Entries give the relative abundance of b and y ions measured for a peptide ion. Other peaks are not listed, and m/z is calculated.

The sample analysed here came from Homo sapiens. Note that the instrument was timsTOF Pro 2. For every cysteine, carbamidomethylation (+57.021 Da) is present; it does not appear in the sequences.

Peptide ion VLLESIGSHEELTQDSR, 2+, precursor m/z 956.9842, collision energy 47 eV
262.151 100 y2+
377.178 83 y3+
455.286 49 b4+
505.237 23 y4+
542.318 57 b5+
606.284 51 y5+
712.424 67 b7+
719.368 59 y6+
848.411 21 y7+
977.453 41 y8+
1114.512 27 y9+
1201.544 57 y10+
1258.566 50 y11+
1458.682 65 y13+
1651.817 70 b15+

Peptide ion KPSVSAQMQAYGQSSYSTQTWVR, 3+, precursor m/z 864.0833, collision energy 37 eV
520.762 63 y8++
561.314 31 y4+
570.325 59 b6+
624.806 58 b12++
671.823 100 y11++
700.334 62 y12++
732.351 55 b14++
790.421 33 y6+
877.453 56 y7+
881.413 28 y15++
900.915 73 b17++
957.482 24 b9+
1028.519 38 b10+
1040.516 55 y8+
1127.548 7 y9+
1214.580 45 y10+
1248.604 52 b12+
1550.727 34 b15+

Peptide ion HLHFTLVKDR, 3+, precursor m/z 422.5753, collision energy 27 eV
251.150 21 b2+
259.158 21 y4++
290.146 16 y2+
315.700 20 y5++
318.666 32 b5++
366.224 28 y6++
375.208 46 b6++
388.209 38 b3+
418.241 59 y3+
439.758 33 y7++
508.288 30 y8++
517.309 100 y4+
535.278 22 b4+
564.830 28 y9++
630.393 72 y5+
636.325 32 b5+
731.441 79 y6+
749.409 23 b6+
848.478 13 b7+
878.509 35 y7+

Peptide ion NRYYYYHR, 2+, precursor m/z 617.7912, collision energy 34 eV
597.278 18 b4+
638.305 100 y4+
760.341 21 b5+
801.368 60 y5+
923.405 80 b6+
964.431 76 y6+
1060.464 38 b7+

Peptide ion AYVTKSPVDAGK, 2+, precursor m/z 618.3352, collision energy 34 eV
235.108 38 b2+
435.224 56 b4+
489.267 52 y5+
586.320 52 y6+
650.351 35 b6+
673.352 97 y7+
801.446 42 y8+
846.472 8 b8+
902.494 42 y9+
961.499 47 b9+
1001.563 100 y10+
1089.557 13 b11+

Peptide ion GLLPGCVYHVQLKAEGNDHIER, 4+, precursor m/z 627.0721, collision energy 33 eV
304.162 19 y2+
417.246 19 y3+
420.702 33 y7++
554.305 84 y4+
584.789 57 y10++
641.331 59 y11++
669.331 100 y5+
705.360 60 y12++
754.894 63 y13++
783.374 16 y6+
823.424 81 y14++
840.396 54 y7+
904.956 52 y15++
954.490 54 y16++
969.438 52 y8+
976.488 53 b18++
1034.505 66 y17++
1040.476 19 y9+
1063.016 68 y18++
1168.571 47 y10+
1281.655 39 y11+
1409.713 19 y12+

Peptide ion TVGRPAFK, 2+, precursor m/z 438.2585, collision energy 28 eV
258.145 9 b3+
294.181 13 y2+
414.246 11 b4+
462.271 9 y4+
511.299 8 b5+
582.336 15 b6+
618.372 11 y5+
675.394 100 y6+
729.404 34 b7+
774.462 44 y7+

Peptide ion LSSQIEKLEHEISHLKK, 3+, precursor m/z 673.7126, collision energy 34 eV
275.208 45 y2+
388.292 28 y3+
416.214 53 b4+
450.263 49 b8++
496.288 49 y8++
525.351 25 y4+
529.298 30 b5+
560.809 38 y9++
583.314 37 b10++
612.383 23 y5+
617.351 35 y10++
647.836 54 b11++
658.341 29 b6+
681.399 48 y11++
704.378 21 b12++
725.467 100 y6+
745.920 55 y12++
786.436 17 b7+
802.462 53 y13++
816.423 44 b14++
854.509 33 y7+
866.491 50 y14++
872.965 35 b15++
910.007 57 y15++
937.013 22 b16++
953.523 63 y16++
991.568 33 y8+
1028.562 41 b9+
1120.611 16 y9+
1233.695 15 y10+

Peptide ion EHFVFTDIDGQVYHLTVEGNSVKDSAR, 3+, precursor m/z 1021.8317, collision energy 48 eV
414.177 56 b3+
513.246 31 b4+
660.314 7 b5+
761.362 50 b6+
901.431 63 b15++
980.498 43 y18++
1104.500 18 b9+
1202.591 47 y22++
1262.634 46 y12+
1276.125 100 y23++
1289.580 58 b11+
1366.154 38 b24++
1375.718 7 y13+
1399.193 35 y25++

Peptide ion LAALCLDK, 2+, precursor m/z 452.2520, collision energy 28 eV
535.254 100 y4+
648.339 10 y5+
719.376 90 y6+
757.391 66 b7+
790.413 72 y7+

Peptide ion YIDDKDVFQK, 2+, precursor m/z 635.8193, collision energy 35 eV
275.171 64 y2+
392.182 43 b3+
422.240 60 y3+
507.209 68 b4+
521.308 87 y4+
635.304 37 b5+
636.335 28 y5+
750.330 44 b6+
764.430 54 y6+
849.399 53 b7+
879.457 12 y7+
994.484 100 y8+
996.467 44 b8+
1107.568 23 y9+

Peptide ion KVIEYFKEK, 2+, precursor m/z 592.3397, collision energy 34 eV
404.250 50 y3+
470.297 100 b4+
633.361 35 b5+
780.429 44 b6+
843.425 37 y6+
956.509 42 y7+
1037.567 64 b8+
1055.577 36 y8+